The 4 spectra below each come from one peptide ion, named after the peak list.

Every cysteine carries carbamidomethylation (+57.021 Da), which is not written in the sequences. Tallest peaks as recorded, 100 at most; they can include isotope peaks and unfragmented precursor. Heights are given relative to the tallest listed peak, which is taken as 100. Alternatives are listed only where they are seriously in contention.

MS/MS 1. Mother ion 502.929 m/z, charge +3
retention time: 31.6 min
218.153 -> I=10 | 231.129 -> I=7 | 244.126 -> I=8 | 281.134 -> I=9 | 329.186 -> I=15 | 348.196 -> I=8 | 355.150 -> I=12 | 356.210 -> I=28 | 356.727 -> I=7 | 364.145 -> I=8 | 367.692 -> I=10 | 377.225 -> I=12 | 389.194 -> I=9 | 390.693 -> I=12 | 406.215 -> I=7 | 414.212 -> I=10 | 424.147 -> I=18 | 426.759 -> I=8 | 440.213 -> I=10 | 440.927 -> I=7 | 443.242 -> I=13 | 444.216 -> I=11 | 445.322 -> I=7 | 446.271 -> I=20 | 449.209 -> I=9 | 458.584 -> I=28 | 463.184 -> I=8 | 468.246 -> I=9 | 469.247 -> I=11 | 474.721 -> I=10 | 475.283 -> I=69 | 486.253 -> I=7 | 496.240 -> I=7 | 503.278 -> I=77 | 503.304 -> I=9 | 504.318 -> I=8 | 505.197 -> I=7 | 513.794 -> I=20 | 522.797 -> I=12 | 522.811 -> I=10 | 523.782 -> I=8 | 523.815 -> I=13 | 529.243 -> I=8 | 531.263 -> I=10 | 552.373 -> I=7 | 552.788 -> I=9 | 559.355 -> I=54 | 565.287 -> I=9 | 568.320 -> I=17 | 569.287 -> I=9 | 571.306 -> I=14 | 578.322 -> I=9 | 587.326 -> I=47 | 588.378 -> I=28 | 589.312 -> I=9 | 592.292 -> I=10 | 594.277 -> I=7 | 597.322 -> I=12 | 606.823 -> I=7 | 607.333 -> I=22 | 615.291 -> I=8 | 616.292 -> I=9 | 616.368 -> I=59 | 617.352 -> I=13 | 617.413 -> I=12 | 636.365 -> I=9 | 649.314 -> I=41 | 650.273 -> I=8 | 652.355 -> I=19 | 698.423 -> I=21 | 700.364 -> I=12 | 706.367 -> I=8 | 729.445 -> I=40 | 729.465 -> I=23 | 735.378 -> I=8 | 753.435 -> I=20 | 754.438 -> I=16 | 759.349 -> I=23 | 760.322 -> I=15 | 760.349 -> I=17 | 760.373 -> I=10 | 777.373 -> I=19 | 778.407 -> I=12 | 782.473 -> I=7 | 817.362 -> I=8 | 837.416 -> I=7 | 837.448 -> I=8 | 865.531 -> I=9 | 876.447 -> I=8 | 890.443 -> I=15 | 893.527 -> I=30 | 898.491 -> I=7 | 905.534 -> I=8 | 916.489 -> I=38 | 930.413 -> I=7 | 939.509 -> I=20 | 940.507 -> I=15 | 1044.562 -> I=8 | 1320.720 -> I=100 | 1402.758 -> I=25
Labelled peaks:
218.153  y2
329.186  y3-H2O
377.225  y7++
446.271  y4
463.184  b4
474.721  b8++
486.253  int(KYGH)
513.794  y9-H2O++
522.797  y9++
531.263  b9++
559.355  y5
578.322  y10-H2O++
587.326  y10++
652.355  y11-NH3++
753.435  y7
754.438  y7 iso1
898.491  y8-H2O
916.489  y8
930.413  b8-H2O
1320.720  y11
Plausible peptides: {"DAFEKYGHLVEAK": "99%"}
PTMs: none; Calculated mass: 1505.7514 Da; Cleavages seen: 8 of 12; Neutral mass: 1505.765 Da; Order not shown by the fragments: D1-A2, G7-H8, V10-E11, A12-K13

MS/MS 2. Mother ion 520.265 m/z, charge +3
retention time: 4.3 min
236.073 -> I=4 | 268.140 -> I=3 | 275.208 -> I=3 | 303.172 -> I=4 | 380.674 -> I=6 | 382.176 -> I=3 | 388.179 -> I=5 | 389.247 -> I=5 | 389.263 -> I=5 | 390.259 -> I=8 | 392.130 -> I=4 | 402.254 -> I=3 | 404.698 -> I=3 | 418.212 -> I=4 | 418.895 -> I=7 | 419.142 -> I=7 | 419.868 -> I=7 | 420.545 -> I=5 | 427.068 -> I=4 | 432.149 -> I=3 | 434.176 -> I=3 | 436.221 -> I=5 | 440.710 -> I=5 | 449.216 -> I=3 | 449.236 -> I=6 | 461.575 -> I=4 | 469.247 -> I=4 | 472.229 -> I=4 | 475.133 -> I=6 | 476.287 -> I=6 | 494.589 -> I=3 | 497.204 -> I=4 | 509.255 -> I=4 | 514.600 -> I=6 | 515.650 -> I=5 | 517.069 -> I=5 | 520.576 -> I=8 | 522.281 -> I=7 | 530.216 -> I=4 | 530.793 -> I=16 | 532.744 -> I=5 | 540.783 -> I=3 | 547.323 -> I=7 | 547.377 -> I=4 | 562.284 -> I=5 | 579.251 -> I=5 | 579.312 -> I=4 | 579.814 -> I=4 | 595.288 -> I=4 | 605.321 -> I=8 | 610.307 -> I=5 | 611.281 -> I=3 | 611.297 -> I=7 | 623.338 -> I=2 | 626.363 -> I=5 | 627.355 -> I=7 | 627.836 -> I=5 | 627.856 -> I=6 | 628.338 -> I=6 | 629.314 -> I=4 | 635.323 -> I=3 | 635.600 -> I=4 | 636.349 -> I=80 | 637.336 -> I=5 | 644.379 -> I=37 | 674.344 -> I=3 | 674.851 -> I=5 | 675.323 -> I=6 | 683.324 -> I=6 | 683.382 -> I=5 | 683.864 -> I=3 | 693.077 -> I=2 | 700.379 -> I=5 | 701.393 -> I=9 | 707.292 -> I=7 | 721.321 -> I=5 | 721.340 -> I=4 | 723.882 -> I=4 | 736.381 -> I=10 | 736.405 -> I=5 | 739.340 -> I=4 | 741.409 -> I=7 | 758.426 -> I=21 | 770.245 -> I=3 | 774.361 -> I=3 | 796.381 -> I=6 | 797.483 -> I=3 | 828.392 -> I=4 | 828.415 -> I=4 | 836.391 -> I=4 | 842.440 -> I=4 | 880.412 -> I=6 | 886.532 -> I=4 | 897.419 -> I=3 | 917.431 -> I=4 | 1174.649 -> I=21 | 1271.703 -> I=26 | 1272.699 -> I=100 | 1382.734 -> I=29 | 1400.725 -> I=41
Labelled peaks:
275.208  y2
389.247  y3
449.216  b9-H2O++
476.287  y4
514.600  p-NH3+++
522.281  y10-NH3++
530.793  y10++
547.323  y5
579.312  y11-NH3++
579.814  y11-NH3++ iso1
626.363  y6-H2O
627.355  y6-NH3
627.836  y12-NH3++
628.338  y12-NH3++ iso1
636.349  y12++
644.379  y6
736.381  y14++
741.409  y7-NH3
758.426  y7
886.532  y8
897.419  b9-H2O
1271.703  y12
1382.734  y13-H2O
1400.725  y13
Plausible peptides: {"SAEPNSSKNPASNKK": "99%"}
PTMs: none; Calculated mass: 1557.7747 Da; Cleavages seen: 11 of 14; Neutral mass: 1557.773 Da; Order not shown by the fragments: P4-N5

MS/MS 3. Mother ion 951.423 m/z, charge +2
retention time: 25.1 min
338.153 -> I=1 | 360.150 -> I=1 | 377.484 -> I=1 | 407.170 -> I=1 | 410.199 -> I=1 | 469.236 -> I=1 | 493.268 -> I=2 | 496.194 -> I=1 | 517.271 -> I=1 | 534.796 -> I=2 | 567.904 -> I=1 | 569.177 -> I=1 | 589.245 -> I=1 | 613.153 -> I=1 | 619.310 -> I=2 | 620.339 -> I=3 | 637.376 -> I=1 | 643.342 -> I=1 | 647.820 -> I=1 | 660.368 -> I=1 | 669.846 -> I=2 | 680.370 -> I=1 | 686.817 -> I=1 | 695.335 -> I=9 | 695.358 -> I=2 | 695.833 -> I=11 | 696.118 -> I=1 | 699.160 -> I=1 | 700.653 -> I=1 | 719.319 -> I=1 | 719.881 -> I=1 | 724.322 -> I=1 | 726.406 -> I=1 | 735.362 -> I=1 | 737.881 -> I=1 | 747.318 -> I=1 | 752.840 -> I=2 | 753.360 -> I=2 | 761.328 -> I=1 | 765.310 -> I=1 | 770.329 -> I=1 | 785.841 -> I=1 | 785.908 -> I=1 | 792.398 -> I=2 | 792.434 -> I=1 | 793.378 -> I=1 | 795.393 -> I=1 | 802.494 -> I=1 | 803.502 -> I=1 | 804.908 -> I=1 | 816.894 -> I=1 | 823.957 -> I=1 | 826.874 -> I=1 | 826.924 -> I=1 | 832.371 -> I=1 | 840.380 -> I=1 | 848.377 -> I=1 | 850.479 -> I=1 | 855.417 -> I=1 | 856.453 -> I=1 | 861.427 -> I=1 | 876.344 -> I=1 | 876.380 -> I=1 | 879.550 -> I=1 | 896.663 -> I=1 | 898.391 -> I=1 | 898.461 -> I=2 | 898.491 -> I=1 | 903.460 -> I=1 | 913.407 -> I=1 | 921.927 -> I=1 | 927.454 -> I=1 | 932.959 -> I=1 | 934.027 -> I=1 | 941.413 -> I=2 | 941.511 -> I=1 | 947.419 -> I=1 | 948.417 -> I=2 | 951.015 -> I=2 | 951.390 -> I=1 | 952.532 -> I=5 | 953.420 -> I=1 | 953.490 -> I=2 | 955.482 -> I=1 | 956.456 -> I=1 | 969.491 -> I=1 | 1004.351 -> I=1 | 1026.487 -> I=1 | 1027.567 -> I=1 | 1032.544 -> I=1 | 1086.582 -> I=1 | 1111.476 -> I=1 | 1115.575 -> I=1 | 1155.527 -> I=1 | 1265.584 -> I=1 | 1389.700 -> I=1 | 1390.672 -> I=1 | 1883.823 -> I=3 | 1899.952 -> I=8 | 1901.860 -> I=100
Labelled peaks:
620.339  y5
686.817  y12-NH3++
695.335  y12++
695.833  y12++ iso1
719.319  a6
735.362  y6
747.318  b6
752.840  y13++
792.398  y7
876.344  b7
1026.487  y9
1155.527  y10
Plausible peptides: {"SYFDPHEAYGDSTKER": "90%"}
PTMs: none; Calculated mass: 1900.8228 Da; Cleavages seen: 7 of 15; Neutral mass: 1900.831 Da; Order not shown by the fragments: S1-F3, P5-H6, A8-Y9, S12-R16

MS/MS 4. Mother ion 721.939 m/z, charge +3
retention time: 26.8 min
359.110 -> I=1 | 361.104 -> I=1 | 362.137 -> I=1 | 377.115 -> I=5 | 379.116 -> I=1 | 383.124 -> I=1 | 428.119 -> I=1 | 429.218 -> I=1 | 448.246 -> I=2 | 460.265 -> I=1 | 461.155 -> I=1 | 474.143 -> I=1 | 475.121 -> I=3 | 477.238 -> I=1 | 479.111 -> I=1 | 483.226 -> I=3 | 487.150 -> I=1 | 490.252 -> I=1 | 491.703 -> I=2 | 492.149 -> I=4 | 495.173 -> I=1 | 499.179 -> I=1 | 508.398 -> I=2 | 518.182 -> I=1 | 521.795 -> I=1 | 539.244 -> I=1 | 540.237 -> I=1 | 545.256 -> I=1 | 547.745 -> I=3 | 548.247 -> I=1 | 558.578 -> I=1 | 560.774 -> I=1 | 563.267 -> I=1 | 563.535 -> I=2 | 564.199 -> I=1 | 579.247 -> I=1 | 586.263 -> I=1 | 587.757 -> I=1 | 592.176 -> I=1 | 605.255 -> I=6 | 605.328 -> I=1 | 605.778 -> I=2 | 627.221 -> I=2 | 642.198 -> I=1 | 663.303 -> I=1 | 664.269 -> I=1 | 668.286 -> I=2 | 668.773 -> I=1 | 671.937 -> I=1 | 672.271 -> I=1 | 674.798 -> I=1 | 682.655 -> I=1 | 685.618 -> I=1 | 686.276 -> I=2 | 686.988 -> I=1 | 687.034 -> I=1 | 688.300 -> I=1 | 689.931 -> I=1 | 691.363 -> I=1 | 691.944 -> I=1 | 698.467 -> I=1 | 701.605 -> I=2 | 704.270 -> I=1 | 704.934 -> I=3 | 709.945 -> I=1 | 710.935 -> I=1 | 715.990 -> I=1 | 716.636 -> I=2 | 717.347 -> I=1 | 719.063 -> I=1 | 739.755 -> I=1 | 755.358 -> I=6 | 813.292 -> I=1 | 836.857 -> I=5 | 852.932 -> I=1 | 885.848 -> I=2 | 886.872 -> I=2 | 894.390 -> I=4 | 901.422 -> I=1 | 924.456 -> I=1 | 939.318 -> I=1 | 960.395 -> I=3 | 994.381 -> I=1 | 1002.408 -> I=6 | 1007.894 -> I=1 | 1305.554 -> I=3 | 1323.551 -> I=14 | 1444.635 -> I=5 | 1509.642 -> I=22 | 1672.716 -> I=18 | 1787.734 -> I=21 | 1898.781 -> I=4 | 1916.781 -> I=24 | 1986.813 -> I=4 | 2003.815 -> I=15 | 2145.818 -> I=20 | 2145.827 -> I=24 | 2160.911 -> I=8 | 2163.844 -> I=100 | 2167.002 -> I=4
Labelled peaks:
359.110  b3-H2O
377.115  b3
448.246  y3
483.226  y7++
492.149  b4
545.256  y4-H2O
547.745  y8++
548.247  y8++ iso1
563.267  y4
605.255  y9++
691.363  y5
836.857  y12++
885.848  y13-NH3++
1002.408  y15++
1305.554  y10-H2O
1323.551  y10
1509.642  y11
1672.716  y12
1787.734  y13
1898.781  y14-H2O
1916.781  y14
2003.815  y15
2163.844  p
Plausible peptides: {"CSEDYWNDECNKDCLR": "99%"}
PTMs: only the fixed ones; Calculated mass: 2162.8092 Da; Cleavages seen: 12 of 15; Protein: Defensin-like protein 47 (At3g16895, Q3E7C7); Protein's organism: Arabidopsis thaliana; Neutral mass: 2162.795 Da; Order not shown by the fragments: C10-N11, C14-R16

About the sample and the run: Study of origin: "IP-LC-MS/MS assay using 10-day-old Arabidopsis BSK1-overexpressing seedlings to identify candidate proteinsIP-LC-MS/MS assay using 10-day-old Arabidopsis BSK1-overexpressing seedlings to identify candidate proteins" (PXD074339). Origin (species): Arabidopsis thaliana. Sample conditions: material: seedlings; time: 10 days; extract: anti-GFP immunoprecipitation. Proteins were digested with trypsin. Setup: timsTOF Pro, CID.